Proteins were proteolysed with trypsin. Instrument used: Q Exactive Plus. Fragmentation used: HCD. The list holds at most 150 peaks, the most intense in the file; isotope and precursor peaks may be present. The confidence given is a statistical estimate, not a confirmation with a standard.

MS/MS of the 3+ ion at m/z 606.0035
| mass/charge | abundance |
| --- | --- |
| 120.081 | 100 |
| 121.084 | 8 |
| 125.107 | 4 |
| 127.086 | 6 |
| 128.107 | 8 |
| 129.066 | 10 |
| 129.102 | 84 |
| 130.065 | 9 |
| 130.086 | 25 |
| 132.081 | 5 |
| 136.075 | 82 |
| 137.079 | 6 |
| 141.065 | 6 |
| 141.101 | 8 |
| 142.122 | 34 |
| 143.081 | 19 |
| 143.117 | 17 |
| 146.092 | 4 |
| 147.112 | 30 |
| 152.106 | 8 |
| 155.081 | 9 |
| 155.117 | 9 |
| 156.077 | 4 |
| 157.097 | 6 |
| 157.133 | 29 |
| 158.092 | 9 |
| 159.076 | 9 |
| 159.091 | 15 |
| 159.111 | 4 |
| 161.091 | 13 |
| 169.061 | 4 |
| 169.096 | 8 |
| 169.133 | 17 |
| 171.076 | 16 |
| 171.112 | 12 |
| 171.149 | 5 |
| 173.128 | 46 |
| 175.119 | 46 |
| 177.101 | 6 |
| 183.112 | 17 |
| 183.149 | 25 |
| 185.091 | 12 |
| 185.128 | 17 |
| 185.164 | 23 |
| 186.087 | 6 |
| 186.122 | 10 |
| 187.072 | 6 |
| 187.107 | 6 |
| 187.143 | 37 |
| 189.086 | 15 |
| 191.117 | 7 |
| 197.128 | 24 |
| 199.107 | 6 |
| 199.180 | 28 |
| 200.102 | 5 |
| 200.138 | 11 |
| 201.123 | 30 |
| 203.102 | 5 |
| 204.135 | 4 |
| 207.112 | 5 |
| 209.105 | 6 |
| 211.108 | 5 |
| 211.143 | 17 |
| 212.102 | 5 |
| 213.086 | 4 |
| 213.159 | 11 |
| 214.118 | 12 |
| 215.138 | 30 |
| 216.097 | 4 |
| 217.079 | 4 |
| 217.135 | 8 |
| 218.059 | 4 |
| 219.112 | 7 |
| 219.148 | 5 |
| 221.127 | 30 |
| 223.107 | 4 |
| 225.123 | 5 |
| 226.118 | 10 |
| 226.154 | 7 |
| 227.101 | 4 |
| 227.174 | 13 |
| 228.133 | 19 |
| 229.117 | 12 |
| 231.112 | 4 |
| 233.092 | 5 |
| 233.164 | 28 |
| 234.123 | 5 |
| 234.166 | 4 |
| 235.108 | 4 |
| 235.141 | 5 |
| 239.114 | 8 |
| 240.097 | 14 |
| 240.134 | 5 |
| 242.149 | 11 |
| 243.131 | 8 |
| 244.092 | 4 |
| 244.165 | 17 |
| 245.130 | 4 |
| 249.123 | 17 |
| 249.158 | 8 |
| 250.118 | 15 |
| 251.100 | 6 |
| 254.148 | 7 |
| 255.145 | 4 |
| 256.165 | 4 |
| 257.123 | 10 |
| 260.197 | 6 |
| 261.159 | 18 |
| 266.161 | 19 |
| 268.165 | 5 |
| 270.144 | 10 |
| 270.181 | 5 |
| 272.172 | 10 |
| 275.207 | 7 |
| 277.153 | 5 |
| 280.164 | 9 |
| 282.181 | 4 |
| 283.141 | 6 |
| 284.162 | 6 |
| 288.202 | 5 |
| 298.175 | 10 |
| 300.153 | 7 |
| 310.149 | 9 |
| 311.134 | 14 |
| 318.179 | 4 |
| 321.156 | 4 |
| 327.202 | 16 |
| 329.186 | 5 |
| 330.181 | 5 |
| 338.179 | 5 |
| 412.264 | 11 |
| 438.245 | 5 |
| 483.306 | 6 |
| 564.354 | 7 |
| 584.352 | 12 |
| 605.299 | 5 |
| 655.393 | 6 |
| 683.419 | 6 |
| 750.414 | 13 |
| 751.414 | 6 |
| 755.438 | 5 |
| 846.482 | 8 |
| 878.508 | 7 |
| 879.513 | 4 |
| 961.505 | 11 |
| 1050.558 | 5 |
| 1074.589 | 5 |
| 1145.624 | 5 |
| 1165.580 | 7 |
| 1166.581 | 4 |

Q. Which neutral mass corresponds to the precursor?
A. 1814.989 Da [(m/z − 1.00728) × 3].

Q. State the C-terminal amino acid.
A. K, that is, lysine.

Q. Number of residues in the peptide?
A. Its length is 16 residues.

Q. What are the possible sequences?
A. ITTVQQAIDYVTAHKK
P(correct): 99%
Not ruled out: -

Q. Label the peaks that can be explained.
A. 129.102 is y1-H2O; 130.086 is y1-NH3; 136.075 is immonium Y; 137.079 is immonium Y M+1; 147.112 is y1; 187.143 is a2; 197.128 is b2-H2O; 215.138 is b2; 275.207 is y2; 284.162 is y5-NH3²⁺; 298.175 is b3-H2O; 412.264 is y3; 483.306 is y4; 584.352 is y5; 683.419 is y6; 846.482 is y7; 961.505 is y8; 1074.589 is y9; 1145.624 is y10

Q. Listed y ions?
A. y1, y2, y3, y4, y5, y6, y7, y8, y9 and y10.

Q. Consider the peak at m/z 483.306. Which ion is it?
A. The annotation at m/z 483.306 is y4, which stands for the last 4 residues (AHKK), charge 1+.